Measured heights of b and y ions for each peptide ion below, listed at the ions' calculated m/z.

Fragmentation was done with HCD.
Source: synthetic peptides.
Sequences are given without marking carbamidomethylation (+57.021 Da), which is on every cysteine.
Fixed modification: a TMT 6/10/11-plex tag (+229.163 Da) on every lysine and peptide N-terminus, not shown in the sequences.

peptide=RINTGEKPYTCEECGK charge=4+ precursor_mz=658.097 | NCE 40
193.639 -> I=7 <b1²⁺>
217.152 -> I=1 <y2²⁺>
297.168 -> I=11 <y3²⁺>
307.203 -> I=3 <b3²⁺>
357.727 -> I=2 <b4²⁺>
376.276 -> I=28 <y1>
386.271 -> I=8 <b1>
419.927 -> I=11 <b7³⁺>
433.297 -> I=100 <y2>
450.759 -> I=15 <b6²⁺>
452.278 -> I=8 <b8³⁺>
499.355 -> I=2 <b2>
506.633 -> I=15 <b9³⁺>
540.315 -> I=16 <b10³⁺>
593.328 -> I=90 <y3>
593.659 -> I=14 <b11³⁺>
613.398 -> I=3 <b3>
629.388 -> I=33 <b7²⁺>
636.673 -> I=20 <b12³⁺>
677.914 -> I=3 <b8²⁺>
679.687 -> I=13 <b13³⁺>
686.807 -> I=2 <y9²⁺>
722.370 -> I=47 <y4>
733.031 -> I=1 <b14³⁺>
759.446 -> I=14 <b9²⁺>
771.467 -> I=3 <b5>
809.969 -> I=9 <b10²⁺>
851.413 -> I=22 <y5>
865.436 -> I=2 <y10²⁺>
889.985 -> I=4 <b11²⁺>
900.510 -> I=28 <b6>
954.506 -> I=10 <b12²⁺>
958.468 -> I=2 <y12²⁺>
1011.444 -> I=16 <y6>
1019.027 -> I=5 <b13²⁺>
1112.491 -> I=10 <y7>
1122.556 -> I=1 <y15²⁺>
1127.553 -> I=1 <b15²⁺>
1275.555 -> I=3 <y8>
1372.607 -> I=5 <y9>

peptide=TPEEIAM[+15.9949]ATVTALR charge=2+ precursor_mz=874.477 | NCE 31
175.119 -> I=25 <y1>
331.218 -> I=100 <b1>
557.313 -> I=8 <b3>
686.356 -> I=17 <b4>
731.441 -> I=8 <y7>
799.440 -> I=17 <b5>
870.477 -> I=8 <b6>
1417.736 -> I=17 <y13>

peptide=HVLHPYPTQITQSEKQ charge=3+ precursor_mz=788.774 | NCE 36
147.076 -> I=7 <y1>
358.724 -> I=55 <b4²⁺>
367.229 -> I=31 <b1>
407.250 -> I=17 <b5²⁺>
466.298 -> I=56 <b2>
488.782 -> I=21 <b6²⁺>
504.334 -> I=28 <y2>
579.382 -> I=100 <b3>
587.832 -> I=5 <b8²⁺>
595.833 -> I=2 <y8²⁺>
633.377 -> I=13 <y3>
651.861 -> I=9 <b9²⁺>
694.883 -> I=5 <y10²⁺>
708.404 -> I=4 <b10²⁺>
716.440 -> I=79 <b4>
720.409 -> I=43 <y4>
813.493 -> I=4 <b5>
848.468 -> I=18 <y5>
949.515 -> I=51 <y6>
976.557 -> I=17 <b6>
1062.599 -> I=16 <y7>
1190.658 -> I=8 <y8>
1291.706 -> I=4 <y9>
1302.716 -> I=2 <b9>
1388.758 -> I=21 <y10>

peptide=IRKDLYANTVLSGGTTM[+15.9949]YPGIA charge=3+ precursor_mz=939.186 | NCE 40
203.139 -> I=21 <y2>
260.160 -> I=7 <y3>
343.254 -> I=4 <b1>
357.213 -> I=63 <y4>
486.324 -> I=52 <b4²⁺>
520.277 -> I=9 <y5>
542.866 -> I=9 <b5²⁺>
624.397 -> I=11 <b6²⁺>
659.916 -> I=14 <b7²⁺>
716.937 -> I=53 <b8²⁺>
767.461 -> I=100 <b9²⁺>
816.995 -> I=99 <b10²⁺>
873.538 -> I=69 <b11²⁺>
917.054 -> I=24 <b12²⁺>
945.564 -> I=18 <b13²⁺>
971.640 -> I=22 <b4>
974.075 -> I=33 <b14²⁺>
1024.599 -> I=12 <b15²⁺>
1075.123 -> I=8 <b16²⁺>
1084.724 -> I=3 <b5>
1247.788 -> I=4 <b6>
1318.825 -> I=3 <b7>
1432.868 -> I=4 <b8>
1746.068 -> I=2 <b11>